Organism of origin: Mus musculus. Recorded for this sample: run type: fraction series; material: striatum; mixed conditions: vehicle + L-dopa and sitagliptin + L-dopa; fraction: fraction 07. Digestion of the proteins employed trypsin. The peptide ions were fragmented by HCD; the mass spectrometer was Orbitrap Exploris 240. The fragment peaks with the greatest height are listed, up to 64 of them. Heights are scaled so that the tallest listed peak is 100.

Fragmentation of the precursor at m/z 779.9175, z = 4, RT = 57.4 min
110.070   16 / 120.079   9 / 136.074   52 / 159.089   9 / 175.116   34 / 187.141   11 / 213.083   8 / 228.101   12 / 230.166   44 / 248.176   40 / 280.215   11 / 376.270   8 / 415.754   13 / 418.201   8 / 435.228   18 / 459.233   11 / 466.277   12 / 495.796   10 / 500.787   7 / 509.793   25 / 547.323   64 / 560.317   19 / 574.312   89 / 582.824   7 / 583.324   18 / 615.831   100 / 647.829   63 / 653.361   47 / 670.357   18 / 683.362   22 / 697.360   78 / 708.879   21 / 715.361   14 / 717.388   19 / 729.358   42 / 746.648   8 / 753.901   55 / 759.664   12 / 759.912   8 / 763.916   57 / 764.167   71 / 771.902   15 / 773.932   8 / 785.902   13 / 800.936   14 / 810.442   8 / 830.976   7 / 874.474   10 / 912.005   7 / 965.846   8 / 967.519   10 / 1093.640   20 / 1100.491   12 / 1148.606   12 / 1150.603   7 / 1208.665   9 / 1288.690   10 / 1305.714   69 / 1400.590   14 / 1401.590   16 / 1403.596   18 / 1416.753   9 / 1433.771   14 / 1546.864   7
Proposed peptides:
1. (+229.16)-K(+229.16)GGETSEM(+15.99)YLIQPDTSIK(+229.16)PYR - 99%
Mods: a TMT 6/10/11-plex tag on the N-terminus, a TMT 6/10/11-plex tag on K1, oxidation on M8 and a TMT 6/10/11-plex tag on K18
Monoisotopic mass: 3115.6832 Da
Precursor mass error: -13.6 ppm
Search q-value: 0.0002
Taxon: Mus musculus
Measured neutral mass: 3115.641 Da
Fragment assignments: {"b7++": 574.312, "prec-CH4SO++++ isotope": 764.167, "y9": 1305.714, "y7++": 547.323, "b8++": 647.829, "prec-CH4SO++++": 763.916, "imm Y": 136.074, "y9++": 653.361, "intact tag": 230.166, "b9++": 729.358, "y1": 175.116, "b6++": 509.793, "y10-NH3++": 708.879, "y7": 1093.640, "y10++": 717.388, "y3": 435.228, "y10": 1433.771, "b4++": 415.754, "b10++": 785.902, "b5++": 466.277, "y9-NH3": 1288.690, "y10-NH3": 1416.753, "y8": 1208.665, "int PD": 213.083, "y11++": 773.932, "y3-NH3": 418.201, "b6-H2O++": 500.787, "y11": 1546.864, "y13++": 912.005}